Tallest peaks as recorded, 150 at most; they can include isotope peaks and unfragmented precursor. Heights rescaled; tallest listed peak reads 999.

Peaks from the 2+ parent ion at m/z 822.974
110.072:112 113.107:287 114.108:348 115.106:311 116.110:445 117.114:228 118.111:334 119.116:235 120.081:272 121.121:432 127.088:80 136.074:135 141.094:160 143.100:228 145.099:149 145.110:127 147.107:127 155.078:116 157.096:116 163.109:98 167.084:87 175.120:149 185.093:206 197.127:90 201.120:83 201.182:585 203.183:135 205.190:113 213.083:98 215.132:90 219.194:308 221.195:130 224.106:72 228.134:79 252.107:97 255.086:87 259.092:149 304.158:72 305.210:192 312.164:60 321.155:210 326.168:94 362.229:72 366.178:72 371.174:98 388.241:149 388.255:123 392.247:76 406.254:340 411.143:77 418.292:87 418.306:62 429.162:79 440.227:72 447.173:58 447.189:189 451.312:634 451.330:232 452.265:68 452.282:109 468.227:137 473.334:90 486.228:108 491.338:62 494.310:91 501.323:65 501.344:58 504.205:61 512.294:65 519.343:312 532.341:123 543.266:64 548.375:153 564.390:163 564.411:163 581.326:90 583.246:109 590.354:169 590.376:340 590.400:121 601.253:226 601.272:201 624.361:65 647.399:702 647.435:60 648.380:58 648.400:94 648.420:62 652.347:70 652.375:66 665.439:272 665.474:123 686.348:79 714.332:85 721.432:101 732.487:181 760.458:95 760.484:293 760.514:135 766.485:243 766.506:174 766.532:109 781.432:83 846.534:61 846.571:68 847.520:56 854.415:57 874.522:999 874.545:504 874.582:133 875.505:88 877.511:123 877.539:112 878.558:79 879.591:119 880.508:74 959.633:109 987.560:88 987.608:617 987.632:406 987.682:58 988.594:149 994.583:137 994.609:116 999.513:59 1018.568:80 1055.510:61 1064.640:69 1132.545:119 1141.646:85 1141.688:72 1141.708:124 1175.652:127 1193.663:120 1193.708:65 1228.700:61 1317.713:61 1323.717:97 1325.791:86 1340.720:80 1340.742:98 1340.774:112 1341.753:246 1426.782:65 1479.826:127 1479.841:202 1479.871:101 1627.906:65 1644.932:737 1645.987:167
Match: (+304.21)-FEALVNHLIER, probability 90%
Chemical formula: C68[13C]7H121N20[15N]O20
Monoisotopic mass: 1643.9302 Da
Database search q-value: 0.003
Order not shown by the fragments: A3-L4, N6-L8
Peak identities: 1644.932 -> parent | 116.110 -> tag reporter | 121.121 -> tag reporter | 114.108 -> tag reporter | 118.111 -> tag reporter | 115.106 -> tag reporter | 113.107 -> tag reporter | 119.116 -> tag reporter | 117.114 -> tag reporter | 175.120 -> y1 | 1175.652 -> y10-H2O | 1193.663 -> y10 | 110.072 -> immonium H | 452.282 -> b1 | 581.326 -> b2 | 781.432 -> y6 | 880.508 -> y7 | 304.158 -> y2 | 1064.640 -> y9 | 624.361 -> a3 | 1228.700 -> b8

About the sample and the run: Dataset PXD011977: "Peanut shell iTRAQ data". Organism(s): Arachis hypogaea. The sample: run type: fraction series; material: shell; extract: high-pH reversed-phase peptide fraction; itraq channels: mixed treatment conditions. The peptides result from digestion with trypsin. The measurements were made on TripleTOF 5600.